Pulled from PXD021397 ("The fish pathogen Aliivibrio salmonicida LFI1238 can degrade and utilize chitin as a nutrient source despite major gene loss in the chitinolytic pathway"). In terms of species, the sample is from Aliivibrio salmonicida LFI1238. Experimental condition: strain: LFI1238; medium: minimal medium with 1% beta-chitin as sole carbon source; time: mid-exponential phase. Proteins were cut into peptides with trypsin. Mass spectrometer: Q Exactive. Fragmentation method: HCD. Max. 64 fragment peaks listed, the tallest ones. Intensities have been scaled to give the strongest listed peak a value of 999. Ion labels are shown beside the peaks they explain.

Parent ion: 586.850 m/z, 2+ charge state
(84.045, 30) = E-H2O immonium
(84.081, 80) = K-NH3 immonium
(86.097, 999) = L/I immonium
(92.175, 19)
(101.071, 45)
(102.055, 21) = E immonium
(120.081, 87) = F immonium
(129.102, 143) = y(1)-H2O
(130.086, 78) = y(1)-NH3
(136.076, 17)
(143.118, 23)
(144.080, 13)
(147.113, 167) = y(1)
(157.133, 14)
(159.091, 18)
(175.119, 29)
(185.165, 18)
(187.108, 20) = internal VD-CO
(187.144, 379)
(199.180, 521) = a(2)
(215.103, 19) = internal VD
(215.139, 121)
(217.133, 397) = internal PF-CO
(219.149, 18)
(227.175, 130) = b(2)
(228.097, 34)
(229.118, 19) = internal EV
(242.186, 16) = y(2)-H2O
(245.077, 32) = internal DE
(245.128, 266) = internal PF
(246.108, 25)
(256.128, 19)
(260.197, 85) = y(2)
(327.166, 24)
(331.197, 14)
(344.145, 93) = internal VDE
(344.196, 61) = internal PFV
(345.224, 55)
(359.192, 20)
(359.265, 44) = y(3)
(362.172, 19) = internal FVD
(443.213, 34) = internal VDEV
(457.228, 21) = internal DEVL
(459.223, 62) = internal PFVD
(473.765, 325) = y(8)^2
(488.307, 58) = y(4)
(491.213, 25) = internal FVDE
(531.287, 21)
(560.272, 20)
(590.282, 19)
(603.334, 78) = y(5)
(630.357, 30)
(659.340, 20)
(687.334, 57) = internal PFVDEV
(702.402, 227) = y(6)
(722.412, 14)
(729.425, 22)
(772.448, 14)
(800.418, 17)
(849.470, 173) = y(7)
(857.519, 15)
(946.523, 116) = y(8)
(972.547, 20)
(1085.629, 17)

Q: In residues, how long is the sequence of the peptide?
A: 10 residues in total.

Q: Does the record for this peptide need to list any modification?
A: No modifications to list.

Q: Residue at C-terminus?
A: K (lysine).

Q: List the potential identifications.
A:
- ILPFVDEVLK [high]
Apparently also in the isolation window: TLVSSAIIDKVVADLGR, 3+, precursor 586.34. Ions: y(1) = 175.12; b(2) = 215.14; y(3) = 345.22; y(5) = 531.29; y(6) = 630.36; y(7) = 729.43; y(8) = 857.52; y(9) = 972.55; y(10) = 1085.63